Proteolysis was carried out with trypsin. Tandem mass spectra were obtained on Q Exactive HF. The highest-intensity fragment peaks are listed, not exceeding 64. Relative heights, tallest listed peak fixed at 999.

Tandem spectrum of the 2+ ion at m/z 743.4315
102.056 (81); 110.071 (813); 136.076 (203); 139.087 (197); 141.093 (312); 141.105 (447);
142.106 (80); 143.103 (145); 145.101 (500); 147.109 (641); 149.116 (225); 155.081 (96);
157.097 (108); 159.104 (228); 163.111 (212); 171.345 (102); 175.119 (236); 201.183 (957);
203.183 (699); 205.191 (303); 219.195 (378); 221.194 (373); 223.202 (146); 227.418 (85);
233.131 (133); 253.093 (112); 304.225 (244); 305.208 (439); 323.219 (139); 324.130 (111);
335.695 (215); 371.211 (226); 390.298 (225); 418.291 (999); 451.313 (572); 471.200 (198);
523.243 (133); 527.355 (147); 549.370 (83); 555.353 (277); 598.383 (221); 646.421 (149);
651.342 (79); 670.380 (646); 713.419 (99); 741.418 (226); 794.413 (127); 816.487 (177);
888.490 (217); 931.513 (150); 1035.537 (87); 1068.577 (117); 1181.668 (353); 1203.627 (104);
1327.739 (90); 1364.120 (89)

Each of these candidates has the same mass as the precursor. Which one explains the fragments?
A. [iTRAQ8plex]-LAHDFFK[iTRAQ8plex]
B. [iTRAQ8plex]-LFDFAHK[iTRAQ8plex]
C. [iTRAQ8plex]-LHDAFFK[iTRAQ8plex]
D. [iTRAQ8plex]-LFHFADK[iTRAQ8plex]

Answer: C
Count the b and y ions that match: 8 for A, 4 for B, 12 for C and 4 for D.

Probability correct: 99%
Fragment ions: b1 (418.29), immonium H (110.07), b3 (670.38), y1 (451.31), cleaved tag (305.21), b2 (555.35), b4++ (371.21), b4 (741.42), a1 (390.30), y2 (598.38), b5 (888.49), y4 (816.49), y5 (931.51), a2 (527.36), y6 (1068.58), internal HDA (324.13), a4 (713.42), b6 (1035.54)